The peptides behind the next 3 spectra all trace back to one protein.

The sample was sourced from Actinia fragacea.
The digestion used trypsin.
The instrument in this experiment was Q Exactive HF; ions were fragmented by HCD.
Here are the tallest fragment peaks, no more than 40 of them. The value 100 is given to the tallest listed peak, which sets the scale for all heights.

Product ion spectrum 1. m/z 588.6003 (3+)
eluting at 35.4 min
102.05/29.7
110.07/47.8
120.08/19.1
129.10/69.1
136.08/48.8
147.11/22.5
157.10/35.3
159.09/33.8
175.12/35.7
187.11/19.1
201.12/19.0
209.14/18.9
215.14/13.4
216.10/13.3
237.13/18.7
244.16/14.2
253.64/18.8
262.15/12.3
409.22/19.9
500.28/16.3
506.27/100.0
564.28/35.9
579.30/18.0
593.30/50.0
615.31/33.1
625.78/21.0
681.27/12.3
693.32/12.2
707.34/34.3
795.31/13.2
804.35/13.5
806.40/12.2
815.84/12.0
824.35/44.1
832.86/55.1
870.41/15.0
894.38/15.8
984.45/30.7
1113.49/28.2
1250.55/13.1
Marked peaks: 175.12 y1 +R, 262.15 y2 +S, 409.22 y3 +F, 506.27 y4 +P, 253.64 y4 2+, 593.30 y5 +S, 707.34 y6 +N, 870.41 y7 +Y, 984.45 y8 +N, 1113.49 y9 +E, 1250.55 y10 +H, 625.78 y10 2+, 804.35 y13 2+ +GWN, 832.86 y14 2+ +G, 157.10 b2 +VG, 894.38 b8, 824.35 y14-NH3 2+, 129.10 a2, 102.05 imm(E), 110.07 imm(H), 120.08 imm(F), 136.08 imm(Y), 159.09 imm(W)
Assignment: VGGWNHENYNSPFSR
Confidence in the match: almost certain, 99%

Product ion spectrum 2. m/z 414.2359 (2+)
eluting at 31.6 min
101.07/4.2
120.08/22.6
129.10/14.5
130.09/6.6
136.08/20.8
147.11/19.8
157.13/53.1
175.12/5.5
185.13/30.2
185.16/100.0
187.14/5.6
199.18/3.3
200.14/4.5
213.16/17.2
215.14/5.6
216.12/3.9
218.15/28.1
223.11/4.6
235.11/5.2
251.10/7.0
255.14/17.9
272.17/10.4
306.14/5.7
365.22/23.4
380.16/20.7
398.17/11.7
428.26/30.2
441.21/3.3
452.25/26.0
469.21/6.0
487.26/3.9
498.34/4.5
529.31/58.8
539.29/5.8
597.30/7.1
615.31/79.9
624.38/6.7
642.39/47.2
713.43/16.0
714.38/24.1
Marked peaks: 147.11 y1 +K, 218.15 y2 +A, 365.22 y3 +F, 452.25 y4 +S, 615.31 y5 +Y, 714.38 y6 +V, 213.16 b2 +LV, 129.10 y1-H2O, 130.09 y1-NH3, 200.14 y2-H2O, 597.30 y5-H2O, 185.16 a2, 223.11 internal-YS-CO, 235.11 internal-SF, 251.10 internal-YS, 306.14 internal-SFA, 380.16 internal-YSF-H2O, 398.17 internal-YSF, 469.21 internal-YSFA, 120.08 imm(F), 136.08 imm(Y)
Assignment: LVYSFAK
Confidence in the match: almost certain, 99%

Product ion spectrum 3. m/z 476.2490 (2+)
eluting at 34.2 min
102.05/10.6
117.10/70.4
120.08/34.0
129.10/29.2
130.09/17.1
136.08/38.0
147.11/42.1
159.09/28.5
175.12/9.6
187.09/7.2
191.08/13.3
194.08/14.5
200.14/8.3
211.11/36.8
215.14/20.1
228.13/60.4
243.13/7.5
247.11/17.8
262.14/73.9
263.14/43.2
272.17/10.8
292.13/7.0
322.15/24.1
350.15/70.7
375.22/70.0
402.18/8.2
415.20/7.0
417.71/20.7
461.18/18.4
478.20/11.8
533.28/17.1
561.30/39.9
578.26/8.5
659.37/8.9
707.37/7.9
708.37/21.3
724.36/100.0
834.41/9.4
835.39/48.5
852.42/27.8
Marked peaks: 147.11 y1 +K, 262.14 y2 +D, 375.22 y3 +I, 561.30 y4 +W, 724.36 y5 +Y, 852.42 y6 +Q, 228.13 b2 +VQ, 129.10 y1-H2O, 130.09 y1-NH3, 834.41 y6-H2O, 835.39 y6-NH3, 417.71 y6-H2O 2+, 211.11 b2-NH3, 200.14 a2, 292.13 internal-QY, 322.15 internal-YW-CO, 350.15 internal-YW, 415.20 internal-WID, 478.20 internal-QYW, 578.26 internal-YWID, 136.08 imm(Y), 159.09 imm(W)
Assignment: VQYWIDK
Confidence in the match: almost certain, 99%

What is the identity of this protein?
Acidic mammalian chitinase-like (LOC116307680, A0A6P8J1N3, Actinia tenebrosa).

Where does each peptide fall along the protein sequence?
LVYSFAK (51-57), VGGWNHENYNSPFSR (94-108), VQYWIDK (245-251).

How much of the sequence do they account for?
The protein has 453 residues and they cover 29 of them (6%).